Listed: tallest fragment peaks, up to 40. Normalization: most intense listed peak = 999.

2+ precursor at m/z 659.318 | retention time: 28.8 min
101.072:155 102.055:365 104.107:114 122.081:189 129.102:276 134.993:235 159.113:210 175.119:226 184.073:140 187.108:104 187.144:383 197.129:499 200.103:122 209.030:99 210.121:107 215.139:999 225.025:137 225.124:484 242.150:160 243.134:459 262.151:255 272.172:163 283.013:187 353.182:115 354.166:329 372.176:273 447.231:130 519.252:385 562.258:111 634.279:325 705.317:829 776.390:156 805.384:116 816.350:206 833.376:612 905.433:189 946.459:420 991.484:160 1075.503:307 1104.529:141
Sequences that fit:
1. ELELQADQESR - 99%
Precursor neutral mass: 1316.621 Da
Assigned peaks:
101.072 155 imm(Q)
102.055 365 a1
104.107 114 n/a
122.081 189 n/a
129.102 276 n/a
134.993 235 n/a
159.113 210 n/a
175.119 226 y1
184.073 140 n/a
187.108 104 n/a
187.144 383 n/a
197.129 499 n/a
200.103 122 internal QA
209.030 99 n/a
210.121 107 n/a
215.139 999 a2
225.025 137 n/a
225.124 484 b2-H2O
242.150 160 internal LQ
243.134 459 b2
262.151 255 y2
272.172 163 n/a
283.013 187 n/a
353.182 115 n/a
354.166 329 b3-H2O
372.176 273 b3
447.231 130 n/a
519.252 385 y4
562.258 111 n/a
634.279 325 y5
705.317 829 y6
776.390 156 n/a
805.384 116 n/a
816.350 206 y7-NH3
833.376 612 y7
905.433 189 n/a
946.459 420 y8
991.484 160 n/a
1075.503 307 y9
1104.529 141 n/a

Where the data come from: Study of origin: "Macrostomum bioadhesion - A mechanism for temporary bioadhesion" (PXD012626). Sample origin: Macrostomum lignano. The sample: strain: DV1. The protease used was trypsin. The measurements used Q Exactive as the mass spectrometer and HCD for fragmentation.